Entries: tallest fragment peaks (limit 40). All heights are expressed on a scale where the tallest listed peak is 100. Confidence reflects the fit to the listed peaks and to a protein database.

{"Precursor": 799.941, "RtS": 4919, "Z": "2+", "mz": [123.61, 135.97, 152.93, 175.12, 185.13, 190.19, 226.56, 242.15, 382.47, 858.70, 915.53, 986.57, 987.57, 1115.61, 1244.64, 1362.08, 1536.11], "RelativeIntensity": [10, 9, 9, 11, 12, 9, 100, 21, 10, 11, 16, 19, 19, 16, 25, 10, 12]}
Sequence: LAGLEEANIESLALR
Conf.: 0.99
Modifications: none
Elemental formula: C69H119N19O24
Calculated mass: 1597.8675 Da
Explained intensity: 38%
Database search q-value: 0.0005
From protein: Uncharacterized protein (SAMN02745226_00390, A0A1M7RZY9)
Interpreted peaks:
175.12: y1
185.13: b2
242.15: b3
915.53: y8
986.57: y9
1115.61: y10
1244.64: y11

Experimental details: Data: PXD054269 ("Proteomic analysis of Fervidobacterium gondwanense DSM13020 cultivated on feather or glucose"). Organism: Fervidobacterium gondwanense DSM 13020. Experimental condition: strain: DSM 13020; genome: CP126501. The digestion used trypsin. Tandem mass spectra were obtained on Orbitrap Exploris 480.